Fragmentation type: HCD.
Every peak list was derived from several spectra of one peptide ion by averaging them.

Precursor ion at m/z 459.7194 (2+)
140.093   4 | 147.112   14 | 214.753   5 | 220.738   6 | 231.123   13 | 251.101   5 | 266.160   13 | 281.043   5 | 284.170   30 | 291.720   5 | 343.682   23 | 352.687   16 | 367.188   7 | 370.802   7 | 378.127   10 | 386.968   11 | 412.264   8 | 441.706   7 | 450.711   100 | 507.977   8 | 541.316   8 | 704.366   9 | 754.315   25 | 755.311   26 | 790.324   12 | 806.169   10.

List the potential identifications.
A(+27.99)DYEKHK
Estimated confidence: 99%
Runners-up: none close

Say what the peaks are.
147.112 y1
284.170 y2
412.264 y3
541.316 y4
704.366 y5
352.687 y5 2+
378.127 b3
266.160 y2-H2O
343.682 y5-H2O 2+
754.315 b6-H2O
450.711 precursor-H2O 2+

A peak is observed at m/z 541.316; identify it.
The m/z 541.316 peak is y4, meaning the last 4 residues (EKHK), charge 1+.

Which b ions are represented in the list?
b3.

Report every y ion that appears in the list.
y1, y2, y3, y4 and y5.